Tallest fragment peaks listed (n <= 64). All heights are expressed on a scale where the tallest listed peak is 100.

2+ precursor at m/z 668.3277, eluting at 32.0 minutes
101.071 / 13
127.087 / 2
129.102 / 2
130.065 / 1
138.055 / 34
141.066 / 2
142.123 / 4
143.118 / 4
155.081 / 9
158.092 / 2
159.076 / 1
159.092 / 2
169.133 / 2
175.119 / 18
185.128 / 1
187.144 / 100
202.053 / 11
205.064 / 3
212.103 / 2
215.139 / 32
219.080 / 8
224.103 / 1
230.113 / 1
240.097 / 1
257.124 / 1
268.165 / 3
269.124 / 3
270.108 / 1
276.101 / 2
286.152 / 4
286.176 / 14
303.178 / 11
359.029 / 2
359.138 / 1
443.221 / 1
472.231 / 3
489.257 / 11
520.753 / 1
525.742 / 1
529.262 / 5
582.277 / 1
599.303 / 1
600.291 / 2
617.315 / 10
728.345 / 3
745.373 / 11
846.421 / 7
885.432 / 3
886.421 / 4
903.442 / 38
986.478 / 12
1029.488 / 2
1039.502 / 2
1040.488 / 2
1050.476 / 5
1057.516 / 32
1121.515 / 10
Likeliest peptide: TIAM(+15.99)GTQQWQR
Confidence: almost certain, 99%
PTMs: oxidation on M4
Elemental formula: C56H90N18O18S
Precursor error: +0.5 ppm
Explained intensity: 80%
Source protein: Type IV pilus assembly protein PilM (Synpcc7942_2453, Q31KD6)
Location: 223-233
Organism: Synechococcus elongatus
Order not fixed by the main ion series: T1-I2
Matched peaks:
- a(2)+, 187.144
- y(7)+, 903.442
- y(9)-CH4SO+, 1057.516
- b(2)+, 215.139
- y(1)+, 175.119
- b(3)+, 286.176
- imm(Q), 101.071
- y(8)-CH4SO+, 986.478
- y(3)+, 489.257
- y(2)+, 303.178
- y(5)+, 745.373
- y(9)+, 1121.515
- y(4)+, 617.315
- internal-AM(+15.99), 219.080
- y(6)+, 846.421
- y(8)+, 1050.476
- y(7)-NH3+, 886.421
- y(2)-NH3+, 286.152
- y(7)-H2O+, 885.432
- internal-M(+15.99)G, 205.064
- b(3)-H2O+, 268.165
- y(5)-NH3+, 728.345
- y(4)-NH3+, 600.291
- internal-TQ-H2O, 212.103
- internal-AM(+15.99)G, 276.101
- internal-GT-H2O, 141.066
- imm(W), 159.092
- y(1)-NH3+, 158.092
- internal-QQ, 257.124
- internal-IA, 185.128
- internal-GT, 159.076
- y(8)++, 525.742
- y(4)-H2O+, 599.303
- y(7)-H2O++, 443.221
- internal-TQ, 230.113

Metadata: The sample was obtained from Synechococcus elongatus PCC 7942 = FACHB-805. Sample details: strain: PCC 7942; material: isolated thylakoid membranes; genotype: wild type; medium: BG11; treatment: growth light (40 µmol photons m-2 s-1); time: 14 days. Digestion of the proteins employed trypsin. Spectrometer: Q Exactive.